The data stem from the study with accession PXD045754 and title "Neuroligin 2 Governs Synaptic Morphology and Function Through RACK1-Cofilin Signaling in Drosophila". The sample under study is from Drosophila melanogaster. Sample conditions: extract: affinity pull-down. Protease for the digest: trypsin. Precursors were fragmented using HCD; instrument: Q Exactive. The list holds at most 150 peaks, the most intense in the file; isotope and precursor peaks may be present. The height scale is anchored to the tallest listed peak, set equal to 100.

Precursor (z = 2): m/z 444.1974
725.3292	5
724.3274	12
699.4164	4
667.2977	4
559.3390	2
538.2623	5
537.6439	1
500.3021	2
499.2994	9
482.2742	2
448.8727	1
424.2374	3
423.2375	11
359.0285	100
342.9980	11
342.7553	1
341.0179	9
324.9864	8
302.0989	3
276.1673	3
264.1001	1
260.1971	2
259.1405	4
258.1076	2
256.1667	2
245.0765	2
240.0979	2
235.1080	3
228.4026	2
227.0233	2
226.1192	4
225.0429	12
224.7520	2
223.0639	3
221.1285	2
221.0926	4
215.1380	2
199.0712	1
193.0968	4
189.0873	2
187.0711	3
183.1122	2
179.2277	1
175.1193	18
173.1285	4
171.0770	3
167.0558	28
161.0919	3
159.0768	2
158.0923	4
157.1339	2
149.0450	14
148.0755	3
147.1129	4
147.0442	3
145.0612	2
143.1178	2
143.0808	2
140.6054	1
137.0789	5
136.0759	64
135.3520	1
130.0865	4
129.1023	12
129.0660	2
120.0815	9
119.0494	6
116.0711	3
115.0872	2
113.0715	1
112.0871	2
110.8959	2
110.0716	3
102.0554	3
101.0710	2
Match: YGEDFTR
Reliability: very strong
Formula: C39H54N10O14
Calculated monoisotopic mass: 886.3821 Da
Matched intensity: 33%
Organism: Drosophila melanogaster
Neutral mass: 886.380 Da
Order taken from the database: none
Fragment assignments: 175.1193 (y_1); 276.1673 (y_2); 423.2375 (y_3); 538.2623 (y_4); 724.3274 (y_6); 221.0926 (b_2); 158.0923 (y_1-NH3); 259.1405 (y_2-NH3); 193.0968 (a_2); 302.0989 (int. GED); 102.0554 (immonium E); 112.0871 (immonium R-NH3); 120.0815 (immonium F); 136.0759 (immonium Y); 137.0789 (immonium Y 13C); 424.2374 (y_3 13C); 725.3292 (y_6 13C)